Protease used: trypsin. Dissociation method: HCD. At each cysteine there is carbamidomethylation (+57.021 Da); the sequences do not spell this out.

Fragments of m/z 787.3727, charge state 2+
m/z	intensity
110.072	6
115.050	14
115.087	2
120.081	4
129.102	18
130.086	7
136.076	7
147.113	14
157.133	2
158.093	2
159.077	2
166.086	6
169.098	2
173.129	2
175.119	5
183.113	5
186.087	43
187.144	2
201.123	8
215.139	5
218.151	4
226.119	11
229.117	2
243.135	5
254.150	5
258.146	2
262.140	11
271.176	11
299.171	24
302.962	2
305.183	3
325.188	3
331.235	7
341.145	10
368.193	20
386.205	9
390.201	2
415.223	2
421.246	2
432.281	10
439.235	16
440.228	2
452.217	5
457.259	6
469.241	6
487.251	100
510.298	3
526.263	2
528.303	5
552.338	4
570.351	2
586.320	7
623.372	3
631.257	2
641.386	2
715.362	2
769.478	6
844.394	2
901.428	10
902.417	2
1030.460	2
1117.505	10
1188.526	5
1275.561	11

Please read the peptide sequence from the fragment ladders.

The precursor, m/z 787.3727 with charge state 2+, has neutral mass 1572.731 Da.

y series read C-terminus first; origin at water plus a proton (19.018):
y1 147.113: +128.095 = K
y2 262.140: +115.027 = D
y3 390.201: +128.061 = Q
y4 487.251: +97.050 = P
y5 586.320: +99.069 = V
y6 715.362: +129.042 = E
y7 844.394: +129.032 = E
y8 901.428: +57.034 = G
y9 1030.460: +129.032 = E
y10 1117.505: +87.045 = S
y11 1188.526: +71.021 = A
y12 1275.561: +87.035 = S
Last y ion to whole peptide (MH+): 298.18 = a stretch of undetermined residues

In the b series, reading runs from the N-terminus and begins at a proton (1.007):
b ion 115.050: +114.043 = perhaps N, or G + G
b ion 186.087: +71.037 = A
b ion 299.171: +113.084 = L/I
b ion 386.205: +87.034 = S

Sequence with mass gaps: [114.043]ALSASEGEEVPQDK. Mass does not tell L from I, so L stands for either.

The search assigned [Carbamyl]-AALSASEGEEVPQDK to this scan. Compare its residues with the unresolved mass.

Gap 114.043 -> [Carbamyl]-A (114.043)
The whole peptide comes to 1572.727 Da, against 1572.731 measured.

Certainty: confident, 99%
Explained peaks: y1 +K (147.113); y2 +D (262.140); y3 +Q (390.201); y4 +P (487.251); y5 +V (586.320); y6 +E (715.362); y7 +E (844.394); y8 +G (901.428); y9 +E (1030.460); y10 +S (1117.505); y11 +A (1188.526); y12 +S (1275.561); b1 +[Carbamyl]-A (115.050); b2 +A (186.087); b3 +L (299.171); b4 +S (386.205); y1-H2O (129.102); y1-NH3 (130.086); y4-H2O (469.241); b4-H2O (368.193); b5-H2O (439.235); b6-H2O (526.263); a2 (158.093); a3 (271.176); internal-SA (159.077); internal-LS-CO (173.129); internal-LS-H2O (183.113); internal-LS (201.123); internal-PQ (226.119); internal-EV (229.117); internal-VPQ (325.188); internal-PQD (341.145)